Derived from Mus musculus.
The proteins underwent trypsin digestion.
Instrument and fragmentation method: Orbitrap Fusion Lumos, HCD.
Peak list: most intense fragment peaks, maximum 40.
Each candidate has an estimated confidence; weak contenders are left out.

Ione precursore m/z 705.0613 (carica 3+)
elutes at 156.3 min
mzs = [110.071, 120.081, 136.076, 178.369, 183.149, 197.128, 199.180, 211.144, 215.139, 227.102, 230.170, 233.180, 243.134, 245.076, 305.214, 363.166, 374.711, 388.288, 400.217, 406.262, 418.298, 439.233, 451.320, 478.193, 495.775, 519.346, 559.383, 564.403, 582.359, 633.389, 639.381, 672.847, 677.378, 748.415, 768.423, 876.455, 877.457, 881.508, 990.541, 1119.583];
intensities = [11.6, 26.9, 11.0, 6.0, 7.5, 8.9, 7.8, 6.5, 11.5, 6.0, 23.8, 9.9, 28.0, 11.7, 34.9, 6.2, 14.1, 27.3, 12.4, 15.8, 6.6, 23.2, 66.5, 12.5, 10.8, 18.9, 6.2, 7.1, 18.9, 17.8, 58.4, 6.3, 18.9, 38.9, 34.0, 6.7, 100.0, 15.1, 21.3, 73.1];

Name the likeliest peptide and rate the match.
1. [+304.2071]-TLNDELEIIEGMK[+304.2071] (0.99)

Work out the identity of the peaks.
451.320 -> y1, 582.359 -> y2, 639.381 -> y3, 768.423 -> y4, 881.508 -> y5, 406.262 -> b1, 519.346 -> b2, 633.389 -> b3, 748.415 -> b4, 877.457 -> b5, 990.541 -> b6, 1119.583 -> b7, 215.139 -> internal EL-CO, 243.134 -> internal EL, 245.076 -> internal DE, 305.214 -> tag ion